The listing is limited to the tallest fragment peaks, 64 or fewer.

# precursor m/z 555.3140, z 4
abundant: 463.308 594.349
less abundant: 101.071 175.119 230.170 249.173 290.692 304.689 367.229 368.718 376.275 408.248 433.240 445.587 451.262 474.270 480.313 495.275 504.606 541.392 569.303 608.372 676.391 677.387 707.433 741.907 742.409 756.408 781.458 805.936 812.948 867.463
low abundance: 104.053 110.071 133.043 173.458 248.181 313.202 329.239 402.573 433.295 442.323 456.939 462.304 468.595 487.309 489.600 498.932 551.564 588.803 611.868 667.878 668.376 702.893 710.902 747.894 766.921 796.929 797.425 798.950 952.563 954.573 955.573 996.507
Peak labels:
y1 +K[TMT6plex]	376.28
y2 +S	463.31
y3 +M	594.35
y4 +L	707.43
y5 +C[Carbamidomethyl]	867.46
y6 +E	996.51
y7^2 +K[TMT6plex]	677.39
y8^2 +E	741.91
y9^2 +Q	805.94
b1 +[TMT6plex]-H	367.23
b2 +L	480.31
b3 +Q	608.37
b3^2	304.69
b4^2 +Q	368.72
b5^2 +E	433.24
b6^2 +K[TMT6plex]	611.87
b6^3	408.25
b7^2 +E	676.39
b7^3	451.26
b8^2 +C[Carbamidomethyl]	756.41
b8^3	504.61
b9^2 +L	812.95
y7-18^2	668.38
y9-18^2	796.93
y9-17^2	797.43
b2-18	462.30
b7-17^2	667.88
b8-17^2	747.89
int. EK[TMT6plex]	487.31
imm. Q	101.07
imm. M	104.05
imm. H	110.07
imm. C(cam)	133.04
cleaved tag	230.17
y8^2 13C	742.41
Assignment: [TMT6plex]-HLQQEK[TMT6plex]EC[Carbamidomethyl]LMSK[TMT6plex]
Assignment confidence: confident
Runners-up: -
PTMs: a TMT 6/10/11-plex tag on the N-terminus, a TMT 6/10/11-plex tag on K6, carbamidomethylation on C8 and a TMT 6/10/11-plex tag on K12 | Elemental formula: C87[13C]12H167N22[15N]3O27S2 | Monoisotopic mass: 2217.2218 Da | Mass error: +2.3 ppm | Backbone bonds with an ion: 11 of 11 | Protein: Outer dense fiber protein 2 (ODF2, Q5BJF6) | Position in protein: 199-210 | Taxon: Homo sapiens

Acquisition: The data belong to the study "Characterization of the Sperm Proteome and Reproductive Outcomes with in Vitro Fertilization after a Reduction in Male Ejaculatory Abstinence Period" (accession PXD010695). Source organism: Homo sapiens. Sample conditions: material: sperm from semen; clinical group: normal. The digesting enzyme was trypsin. Recorded with HCD fragmentation (instrument: Orbitrap Fusion).